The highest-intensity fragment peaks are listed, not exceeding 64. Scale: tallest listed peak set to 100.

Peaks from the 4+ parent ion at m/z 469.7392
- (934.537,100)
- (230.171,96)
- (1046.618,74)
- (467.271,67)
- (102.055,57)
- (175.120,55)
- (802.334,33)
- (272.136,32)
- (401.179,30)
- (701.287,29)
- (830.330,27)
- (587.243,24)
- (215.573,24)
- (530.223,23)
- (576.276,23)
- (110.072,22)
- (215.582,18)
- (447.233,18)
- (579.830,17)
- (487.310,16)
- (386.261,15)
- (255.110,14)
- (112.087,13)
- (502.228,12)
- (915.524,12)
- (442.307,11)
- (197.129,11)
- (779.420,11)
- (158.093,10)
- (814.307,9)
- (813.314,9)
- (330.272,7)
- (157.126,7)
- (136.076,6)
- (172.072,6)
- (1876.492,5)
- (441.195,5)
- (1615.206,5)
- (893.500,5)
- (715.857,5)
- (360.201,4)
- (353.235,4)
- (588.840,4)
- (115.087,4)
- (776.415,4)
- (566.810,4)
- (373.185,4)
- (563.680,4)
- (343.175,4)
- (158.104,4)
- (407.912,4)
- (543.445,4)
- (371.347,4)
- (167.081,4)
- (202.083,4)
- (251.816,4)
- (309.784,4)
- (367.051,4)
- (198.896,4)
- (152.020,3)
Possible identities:
1. RDEEGNEIK[TMT6plex]ESNAR (confidence 99%)
Molecular formula: C72[13C]4H127N24[15N]O30
Calculated mass: 1874.9285 Da
Precursor mass error: -0.4 ppm
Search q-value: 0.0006
Protein: RNA polymerase-associated protein LEO1 (LEO1, Q8WVC0)
Protein positions: 426-439
Order not shown by the fragments: R1-D2, N12-A13
Assignments: {"cleaved tag": 230.171, "y7": 1046.618, "y6++": 467.271, "imm(E)": 102.055, "y1": 175.120, "a7": 802.334, "b2": 272.136, "b3": 401.179, "b6": 701.287, "b7": 830.330, "b5": 587.243, "b4": 530.223, "y5": 576.276, "y4": 447.233, "internal K[TMT6plex]E": 487.310, "b2-NH3": 255.110, "imm(R-NH3)": 112.087, "a4": 502.228, "y6-H2O": 915.524, "y1-NH3": 158.093, "internal GN": 172.072, "y3": 360.201, "a3": 373.185, "y3-NH3": 343.175, "internal SN": 202.083}

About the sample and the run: The sample analysed here came from Homo sapiens. Sample conditions: strain: iPSC line with NKX2-1 GFP and SFTPC tdTomato reporters; material: iPSC-derived alveolar epithelial type 2 cells; genotype: doxycycline-inducible KRAS G12D in AAVS1; extract: whole proteome; tmt mix: doxycycline vs vehicle. The peptides come from proteins digested with trypsin. The data come from Q Exactive HF-X. Fragments with a clear isotope pattern were recalculated as singly charged ions.